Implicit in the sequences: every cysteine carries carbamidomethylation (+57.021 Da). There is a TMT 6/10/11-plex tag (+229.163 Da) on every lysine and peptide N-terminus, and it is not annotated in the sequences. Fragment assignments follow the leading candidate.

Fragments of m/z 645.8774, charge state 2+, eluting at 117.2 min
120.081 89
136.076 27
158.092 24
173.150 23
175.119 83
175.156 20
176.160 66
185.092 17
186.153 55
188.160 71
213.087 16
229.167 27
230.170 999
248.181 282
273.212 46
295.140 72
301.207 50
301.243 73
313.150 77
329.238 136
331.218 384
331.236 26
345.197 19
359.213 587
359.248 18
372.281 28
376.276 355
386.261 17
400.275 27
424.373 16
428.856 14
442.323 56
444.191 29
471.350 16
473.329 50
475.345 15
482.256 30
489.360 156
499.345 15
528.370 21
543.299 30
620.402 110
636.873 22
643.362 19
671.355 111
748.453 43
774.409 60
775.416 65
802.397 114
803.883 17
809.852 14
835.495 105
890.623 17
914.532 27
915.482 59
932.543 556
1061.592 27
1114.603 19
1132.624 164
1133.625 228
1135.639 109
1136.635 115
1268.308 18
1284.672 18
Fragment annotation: y1 376.276; y2 489.360; y3 620.402; y4 748.453; y5 835.495; y6 932.543; b1 359.213; b3 543.299; b4 671.355; b5 802.397; b6 915.482; y1-NH3 359.248; y2-H2O 471.350; y6-H2O 914.532; a1 331.218; a4 643.362; p-H2O^2+ 636.873; int(PS) 185.092; int(PSQ-H2O) 295.140; int(PSQ) 313.150; int(PSQM) 444.191; intact tag 230.170
Putative peptide: EPSQMLK
Confidence in the match: confident, 99%
Chemical formula: C51[13C]8H101N11[15N]2O16S
Theoretical neutral mass: 1289.7419 Da
Matched intensity: 63%
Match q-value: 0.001
Source protein: Catenin beta-1 (CTNNB1, P35222)
Protein's organism: Homo sapiens
Observed mass: 1289.740 Da
Termini: one end was not made by the enzyme

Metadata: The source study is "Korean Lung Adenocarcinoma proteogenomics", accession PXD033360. Source organism: Homo sapiens. Sample conditions: material: lung tissue; clinical group: never-smoker lung adenocarcinoma without EGFR or ALK alteration; extract: tryptic peptides, high-pH reversed-phase fraction, global proteome; fraction: 20. The digestion used trypsin. Instrument = Q Exactive; fragmentation = HCD.